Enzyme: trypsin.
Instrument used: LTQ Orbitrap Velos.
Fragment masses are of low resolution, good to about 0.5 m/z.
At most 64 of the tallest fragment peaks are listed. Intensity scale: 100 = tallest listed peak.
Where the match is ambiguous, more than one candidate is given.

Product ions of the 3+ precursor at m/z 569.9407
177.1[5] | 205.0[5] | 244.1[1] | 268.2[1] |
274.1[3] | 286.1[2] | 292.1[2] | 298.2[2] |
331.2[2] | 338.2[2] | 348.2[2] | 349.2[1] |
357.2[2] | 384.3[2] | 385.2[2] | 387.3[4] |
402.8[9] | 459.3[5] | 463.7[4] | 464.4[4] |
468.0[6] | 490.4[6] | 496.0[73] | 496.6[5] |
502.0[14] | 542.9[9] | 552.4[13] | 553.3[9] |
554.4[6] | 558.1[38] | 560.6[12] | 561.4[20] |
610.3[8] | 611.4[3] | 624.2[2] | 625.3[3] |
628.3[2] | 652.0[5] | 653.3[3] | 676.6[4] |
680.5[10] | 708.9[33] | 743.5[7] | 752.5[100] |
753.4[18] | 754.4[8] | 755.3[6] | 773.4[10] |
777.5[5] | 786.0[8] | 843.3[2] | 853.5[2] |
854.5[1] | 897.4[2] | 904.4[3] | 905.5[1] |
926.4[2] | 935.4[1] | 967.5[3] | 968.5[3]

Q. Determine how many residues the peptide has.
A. Residues: 15.

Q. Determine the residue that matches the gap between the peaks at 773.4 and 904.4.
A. Spacing 131.0 -> methionine (M), residue mass 131.0.

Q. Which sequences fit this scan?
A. GFSGGM[Oxidation]K[Label:13C(6)15N(2)]DMYDQVLK[Label:13C(6)15N(2)] [fairly high, 95%]

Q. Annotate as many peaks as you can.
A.
610.3  y5
773.4  y6
387.3  y6^2
904.4  y7
652.0  y10^2
680.5  y11^2
708.9  y12^2
752.5  y13^2
205.0  b2
292.1  b3
402.8  b8^2
935.4  b9
777.5  b14^2
274.1  b3-H2O
177.1  a2
502.0  y13^3 or y8-NH3^2
611.4  y5 13C
905.5  y7 13C

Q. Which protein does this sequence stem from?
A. Acetyl-CoA carboxylase 1 (ACACA, Q13085), residues 2048 to 2062; number of other genes with the same peptide: 1.

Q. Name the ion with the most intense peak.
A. Peak at m/z 752.5, assigned y13^2: the last 13 residues (SGGMKDMYDQVLK), charge 2+.

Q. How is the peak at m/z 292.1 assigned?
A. The ion b3 accounts for m/z 292.1: the first 3 residues (GFS), charge 1+.

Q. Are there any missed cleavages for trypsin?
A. Missed cleavages: none.